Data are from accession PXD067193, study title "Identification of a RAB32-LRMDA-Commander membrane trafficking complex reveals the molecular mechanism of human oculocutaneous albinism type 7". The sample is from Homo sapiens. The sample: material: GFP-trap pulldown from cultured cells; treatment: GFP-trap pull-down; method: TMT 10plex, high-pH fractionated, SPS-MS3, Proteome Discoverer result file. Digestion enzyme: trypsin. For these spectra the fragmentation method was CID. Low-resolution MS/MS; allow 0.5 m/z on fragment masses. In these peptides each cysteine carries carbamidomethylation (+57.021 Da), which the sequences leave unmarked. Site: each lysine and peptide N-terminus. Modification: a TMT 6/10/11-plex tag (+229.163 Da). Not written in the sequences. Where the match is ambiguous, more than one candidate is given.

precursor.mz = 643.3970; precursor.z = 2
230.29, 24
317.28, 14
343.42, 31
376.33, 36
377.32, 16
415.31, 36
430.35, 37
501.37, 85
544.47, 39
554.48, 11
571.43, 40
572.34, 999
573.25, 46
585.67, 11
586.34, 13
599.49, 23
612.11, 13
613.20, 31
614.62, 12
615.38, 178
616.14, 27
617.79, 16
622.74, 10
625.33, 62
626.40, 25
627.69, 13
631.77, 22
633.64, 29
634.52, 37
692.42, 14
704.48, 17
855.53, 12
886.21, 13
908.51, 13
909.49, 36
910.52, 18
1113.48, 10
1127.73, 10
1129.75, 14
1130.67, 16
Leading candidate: EAAAVPAAK
Confidence in the match: 0.90
Modifications: only the fixed ones | Chemical formula: C52[13C]8H102N12[15N]2O16 | Error: -1.0 ppm | Matched intensity: 66% | Protein match: OTU domain-containing protein 1 (OTUD1, Q5VV17) | Order not fixed by the main ion series: E1-A4, P6-A8
Peak labels:
- 376.33: y_1
- 501.37: b_3 or y_3-NH3
- 572.34: b_4
- 573.25: b_4 isotope
- 615.38: y_4
- 634.52: prec-H2O++